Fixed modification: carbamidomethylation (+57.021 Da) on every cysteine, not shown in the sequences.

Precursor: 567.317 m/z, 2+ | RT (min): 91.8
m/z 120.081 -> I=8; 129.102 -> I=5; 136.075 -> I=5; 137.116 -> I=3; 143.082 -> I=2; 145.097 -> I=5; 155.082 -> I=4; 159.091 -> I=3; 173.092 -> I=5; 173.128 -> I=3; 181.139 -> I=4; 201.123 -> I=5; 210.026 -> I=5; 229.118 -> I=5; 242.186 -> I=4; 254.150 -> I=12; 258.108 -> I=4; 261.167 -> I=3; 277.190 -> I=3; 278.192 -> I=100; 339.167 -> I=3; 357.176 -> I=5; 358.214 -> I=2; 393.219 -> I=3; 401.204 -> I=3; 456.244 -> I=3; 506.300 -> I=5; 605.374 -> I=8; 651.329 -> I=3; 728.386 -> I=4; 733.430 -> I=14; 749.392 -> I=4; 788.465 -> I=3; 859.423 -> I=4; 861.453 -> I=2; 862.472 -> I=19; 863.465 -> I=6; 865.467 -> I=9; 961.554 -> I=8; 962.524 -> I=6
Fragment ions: y1 181.139, y2 278.192, y3 393.219, y4 506.300, y5 605.374, y6 733.430, y7 862.472, b2 173.092, b4 401.204, y2-17 261.167, y6-18^2+ 358.214, b2-18 155.082, b3-18 254.150, a2 145.097, TV-28 internal 173.128, TV internal 201.123, VE internal 229.118, EQ internal 258.108, VEQ-18 internal 339.167, VEQ internal 357.176, VEQV internal 456.244
Suggested sequence: ATVEQVLDPR(+6)
Match probability: 0.99
Modifications: a heavy SILAC label on R10
Theoretical neutral mass: 1132.6184 Da
Species: Homo sapiens
Measured neutral mass: 1132.619 Da
Order not shown by the fragments: A1-T2

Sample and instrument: This sample is of Homo sapiens origin. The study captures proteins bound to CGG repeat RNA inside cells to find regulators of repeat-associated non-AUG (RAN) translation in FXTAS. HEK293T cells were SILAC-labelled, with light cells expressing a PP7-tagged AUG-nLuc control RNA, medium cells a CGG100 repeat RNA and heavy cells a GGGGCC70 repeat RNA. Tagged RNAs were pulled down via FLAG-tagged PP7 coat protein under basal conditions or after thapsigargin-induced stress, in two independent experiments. Sample details: strain: HEK293T; material: cells; extract: FLAG pull-down of PP7-tagged RNA. The digest was prepared with trypsin. Mass spectrometer: Orbitrap Fusion. Fragmentation method: HCD.